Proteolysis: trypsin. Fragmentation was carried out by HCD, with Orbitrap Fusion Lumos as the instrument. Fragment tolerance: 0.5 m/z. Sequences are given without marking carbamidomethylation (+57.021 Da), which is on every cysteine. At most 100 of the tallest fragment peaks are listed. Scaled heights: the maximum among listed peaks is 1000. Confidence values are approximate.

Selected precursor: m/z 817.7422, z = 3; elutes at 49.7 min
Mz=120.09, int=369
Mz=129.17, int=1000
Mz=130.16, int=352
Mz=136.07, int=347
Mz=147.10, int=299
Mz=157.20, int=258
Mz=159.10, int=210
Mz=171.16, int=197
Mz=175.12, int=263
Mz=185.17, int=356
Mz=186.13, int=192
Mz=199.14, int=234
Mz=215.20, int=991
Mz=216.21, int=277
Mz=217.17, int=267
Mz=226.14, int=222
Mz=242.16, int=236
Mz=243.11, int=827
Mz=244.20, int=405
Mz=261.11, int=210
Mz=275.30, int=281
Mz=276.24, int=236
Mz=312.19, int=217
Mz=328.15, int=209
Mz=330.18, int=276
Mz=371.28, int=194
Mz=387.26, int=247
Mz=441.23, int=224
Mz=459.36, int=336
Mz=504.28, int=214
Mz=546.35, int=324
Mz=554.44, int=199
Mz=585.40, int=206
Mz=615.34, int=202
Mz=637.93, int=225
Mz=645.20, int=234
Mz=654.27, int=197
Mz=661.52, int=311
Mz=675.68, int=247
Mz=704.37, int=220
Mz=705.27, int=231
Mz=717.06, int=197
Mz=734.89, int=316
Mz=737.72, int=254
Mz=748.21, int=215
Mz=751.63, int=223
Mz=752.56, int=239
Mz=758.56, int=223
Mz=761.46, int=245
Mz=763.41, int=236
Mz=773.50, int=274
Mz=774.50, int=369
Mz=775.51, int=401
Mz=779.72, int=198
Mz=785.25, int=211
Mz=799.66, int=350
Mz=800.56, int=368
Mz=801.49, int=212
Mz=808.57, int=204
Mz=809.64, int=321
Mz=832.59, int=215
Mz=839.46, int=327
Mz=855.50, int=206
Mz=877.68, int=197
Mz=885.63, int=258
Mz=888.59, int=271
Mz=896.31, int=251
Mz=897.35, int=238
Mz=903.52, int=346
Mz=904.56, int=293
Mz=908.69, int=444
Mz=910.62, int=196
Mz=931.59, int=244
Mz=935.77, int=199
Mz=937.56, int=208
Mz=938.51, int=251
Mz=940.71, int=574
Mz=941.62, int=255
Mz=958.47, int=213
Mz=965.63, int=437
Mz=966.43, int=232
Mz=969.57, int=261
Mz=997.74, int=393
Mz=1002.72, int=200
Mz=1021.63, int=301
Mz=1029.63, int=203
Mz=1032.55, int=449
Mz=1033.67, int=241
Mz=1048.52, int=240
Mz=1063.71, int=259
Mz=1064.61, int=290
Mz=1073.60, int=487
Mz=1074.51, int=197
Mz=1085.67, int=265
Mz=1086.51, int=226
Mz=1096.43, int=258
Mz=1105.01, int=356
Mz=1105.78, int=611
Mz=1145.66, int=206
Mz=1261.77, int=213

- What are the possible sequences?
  {"LESEISEM[Oxidation]KQDIEELDSALKK": "99%"}

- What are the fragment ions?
  147.10 is y1 | 275.30 is y2 | 459.36 is y4 | 546.35 is y5 | 661.52 is y6 | 774.50 is y7 | 903.52 is y8 | 1032.55 is y9 | 1145.66 is y10 | 832.59 is y14^2 | 940.71 is y16^2 | 1105.01 is y19^2 | 243.11 is b2 | 330.18 is b3 | 654.27 is b11^2 | 839.46 is b14^2 | 129.17 is y1-H2O | 371.28 is y3-NH3 | 312.19 is b3-H2O | 215.20 is a2 | 441.23 is b4-H2O or y4-H2O | 1033.67 is y9 13C